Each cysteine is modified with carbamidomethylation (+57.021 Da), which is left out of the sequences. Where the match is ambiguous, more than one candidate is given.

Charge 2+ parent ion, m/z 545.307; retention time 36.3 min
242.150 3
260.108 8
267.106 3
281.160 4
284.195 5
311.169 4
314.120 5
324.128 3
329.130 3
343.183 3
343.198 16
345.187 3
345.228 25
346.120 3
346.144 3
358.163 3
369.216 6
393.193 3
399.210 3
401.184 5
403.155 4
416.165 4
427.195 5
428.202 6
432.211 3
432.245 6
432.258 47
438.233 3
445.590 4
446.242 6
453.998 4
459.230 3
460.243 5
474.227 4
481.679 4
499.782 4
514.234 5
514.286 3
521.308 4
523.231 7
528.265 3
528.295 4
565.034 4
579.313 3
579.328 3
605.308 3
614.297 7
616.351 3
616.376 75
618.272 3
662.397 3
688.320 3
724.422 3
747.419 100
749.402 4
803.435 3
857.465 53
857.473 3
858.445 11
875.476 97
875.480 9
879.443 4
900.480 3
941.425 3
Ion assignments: y3+ +GIR = 345.228, y4+ +S = 432.258, y6+ +AL = 616.376, y7+ +M = 747.419, y8+ +Q = 875.476, b3+ +TLQ = 343.198, y8-H2O+ = 857.465, y8-NH3+ = 858.445, internal LQ = 242.150, internal QM = 260.108
Top candidate: TLQMALSGIR
Confidence: 0.99
Intensity explained: 67%
Source protein: Transcription-repair-coupling factor (mfd, A0A0H3C9F5)
Location: 768-777

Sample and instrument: Organism(s): Caulobacter vibrioides NA1000. Sample conditions: strain: NA1000; medium: PYE. Proteolysis: trypsin. The peptides were measured on timsTOF Pro.